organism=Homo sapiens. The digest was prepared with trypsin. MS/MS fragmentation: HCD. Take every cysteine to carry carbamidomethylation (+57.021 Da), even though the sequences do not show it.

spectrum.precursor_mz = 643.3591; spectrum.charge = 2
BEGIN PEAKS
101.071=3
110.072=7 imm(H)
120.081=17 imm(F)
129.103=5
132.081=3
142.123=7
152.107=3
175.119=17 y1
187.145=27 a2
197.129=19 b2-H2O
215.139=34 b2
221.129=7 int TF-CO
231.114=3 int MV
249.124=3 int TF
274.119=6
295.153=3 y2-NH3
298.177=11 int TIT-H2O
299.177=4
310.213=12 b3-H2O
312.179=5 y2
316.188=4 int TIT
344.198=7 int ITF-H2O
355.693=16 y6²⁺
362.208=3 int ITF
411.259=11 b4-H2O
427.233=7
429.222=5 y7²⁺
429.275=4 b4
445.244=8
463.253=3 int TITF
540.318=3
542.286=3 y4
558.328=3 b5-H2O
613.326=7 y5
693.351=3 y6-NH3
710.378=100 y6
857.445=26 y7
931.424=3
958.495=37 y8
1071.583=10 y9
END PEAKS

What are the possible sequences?
  LTITFPAMVHR (confidence 99%)

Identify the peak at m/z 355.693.
mz=355.693; ion=y6²⁺; description=the last 6 residues (PAMVHR), charge 2+

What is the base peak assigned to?
Ion y6 is the peak at m/z 710.378: the last 6 residues (PAMVHR), charge 1+.

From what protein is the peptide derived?
DNA-directed RNA polymerase I subunit RPA1 (POLR1A, O95602), residues 223 to 233.